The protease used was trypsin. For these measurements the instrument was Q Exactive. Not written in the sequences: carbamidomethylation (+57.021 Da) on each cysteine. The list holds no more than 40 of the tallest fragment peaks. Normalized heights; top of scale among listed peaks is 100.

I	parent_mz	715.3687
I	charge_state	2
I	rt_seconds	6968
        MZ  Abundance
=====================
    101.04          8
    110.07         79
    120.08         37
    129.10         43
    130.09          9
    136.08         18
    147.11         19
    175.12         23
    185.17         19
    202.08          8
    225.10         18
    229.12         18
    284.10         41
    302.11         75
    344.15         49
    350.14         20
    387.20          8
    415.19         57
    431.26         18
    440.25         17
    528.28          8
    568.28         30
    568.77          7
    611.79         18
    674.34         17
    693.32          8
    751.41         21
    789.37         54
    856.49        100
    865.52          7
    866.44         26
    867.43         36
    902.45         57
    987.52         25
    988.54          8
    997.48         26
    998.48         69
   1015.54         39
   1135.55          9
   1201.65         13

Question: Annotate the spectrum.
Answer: 147.11 y1 | 431.26 y4 | 674.34 y6 | 789.37 y7 | 902.45 y8 | 1015.54 y9 | 101.04 b1 | 302.11 b3 | 415.19 b4 | 528.28 b5 | 129.10 y1-H2O | 130.09 y1-NH3 | 284.10 b3-H2O | 387.20 a4

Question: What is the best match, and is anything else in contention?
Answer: {"(carb)-GSNLLIDNEGNLK": "85%"}

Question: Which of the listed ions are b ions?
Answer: b1, b3, b4 and b5.

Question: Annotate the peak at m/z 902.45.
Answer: The signal at m/z 902.45 corresponds to y8, namely the last 8 residues (IDNEGNLK), charge 1+.

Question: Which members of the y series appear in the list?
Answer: y1, y4, y6, y7, y8 and y9.

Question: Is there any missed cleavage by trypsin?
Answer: None were missed.